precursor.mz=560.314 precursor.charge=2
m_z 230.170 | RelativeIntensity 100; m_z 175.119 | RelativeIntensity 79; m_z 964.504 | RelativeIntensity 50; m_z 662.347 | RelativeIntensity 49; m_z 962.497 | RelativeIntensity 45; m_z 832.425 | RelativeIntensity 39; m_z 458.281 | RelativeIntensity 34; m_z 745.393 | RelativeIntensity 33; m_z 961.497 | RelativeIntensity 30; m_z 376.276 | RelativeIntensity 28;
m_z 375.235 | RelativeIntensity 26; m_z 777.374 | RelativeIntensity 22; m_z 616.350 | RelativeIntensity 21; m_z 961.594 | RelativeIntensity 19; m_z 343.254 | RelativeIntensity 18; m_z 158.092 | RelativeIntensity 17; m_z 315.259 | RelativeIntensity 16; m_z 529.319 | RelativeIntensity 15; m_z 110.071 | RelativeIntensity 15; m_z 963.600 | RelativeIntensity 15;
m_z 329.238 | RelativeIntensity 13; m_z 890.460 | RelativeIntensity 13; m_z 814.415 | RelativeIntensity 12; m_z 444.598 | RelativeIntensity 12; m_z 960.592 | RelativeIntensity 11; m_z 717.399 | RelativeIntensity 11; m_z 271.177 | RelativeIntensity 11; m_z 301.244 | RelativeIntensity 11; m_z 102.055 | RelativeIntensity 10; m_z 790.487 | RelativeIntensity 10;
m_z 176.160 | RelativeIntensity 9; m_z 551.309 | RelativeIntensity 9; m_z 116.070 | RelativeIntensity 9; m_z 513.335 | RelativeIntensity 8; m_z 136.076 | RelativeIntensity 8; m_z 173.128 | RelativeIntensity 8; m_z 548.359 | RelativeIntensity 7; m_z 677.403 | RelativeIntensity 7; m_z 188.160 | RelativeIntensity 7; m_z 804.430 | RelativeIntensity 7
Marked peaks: 230.170 -> tag ion; 175.119 -> y1; 662.347 -> y6; 832.425 -> b6; 458.281 -> b2; 745.393 -> b5; 375.235 -> y3; 777.374 -> y7; 616.350 -> b4; 343.254 -> b1; 158.092 -> y1-17; 315.259 -> a1; 529.319 -> b3; 814.415 -> b6-18; 717.399 -> a5; 271.177 -> y2-17; 102.055 -> imm(E); 551.309 -> p-18^2+; 804.430 -> a6
Likeliest peptide: (tmt)-LDASESLR
Reliability: near certain, 99%
Modifications: a TMT 6/10/11-plex tag on the N-terminus
Formula: C44[13C]4H83N12[15N]O17
Bonds covered: 7 of 7
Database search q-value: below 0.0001
Taxon: Rattus norvegicus

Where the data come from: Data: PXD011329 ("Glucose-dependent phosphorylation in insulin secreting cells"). Sampled organism(s): Rattus norvegicus. The sample: strain: INS-1E; material: cell lysate; medium: Krebs-Ringer bicarbonate HEPES buffer; multiplexed conditions: high glucose 16.7 mM and low glucose 2.5 mM at 5, 30 and 60 min. Proteins were proteolysed with trypsin. The spectra were recorded on LTQ Orbitrap Elite.